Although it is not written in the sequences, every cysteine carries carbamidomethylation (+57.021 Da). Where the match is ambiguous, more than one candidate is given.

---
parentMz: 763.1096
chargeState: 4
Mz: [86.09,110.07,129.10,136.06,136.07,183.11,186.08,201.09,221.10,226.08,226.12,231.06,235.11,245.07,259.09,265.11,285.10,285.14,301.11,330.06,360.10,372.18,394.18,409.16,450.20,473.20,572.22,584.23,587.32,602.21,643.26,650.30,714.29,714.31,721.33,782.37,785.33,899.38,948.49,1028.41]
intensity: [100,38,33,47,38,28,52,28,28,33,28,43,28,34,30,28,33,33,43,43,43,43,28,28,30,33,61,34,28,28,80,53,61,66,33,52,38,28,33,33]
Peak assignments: 285.10 b2 | 572.22 b5 | 643.26 b6 | 650.30 y5-NH3 | 714.29 b7 | 721.33 b8-CH4SO | 785.33 b8 | 899.38 b9 | 1028.41 b10
Call: HM[Oxidation]TADAAANEVIDGQATALEELDDEYLK
Confidence: 90%
Modified residues: oxidation on M2 | Mass error: +7.3 ppm | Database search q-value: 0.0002 | Stretches of unproven order: H1-M2, T3-D5, V11-K28

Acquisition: The biological material was derived from Klebsiella pneumoniae. Sample conditions: extract: phosphopeptide enrichment. The peptides result from digestion with trypsin. Analysis was carried out on TripleTOF 5600.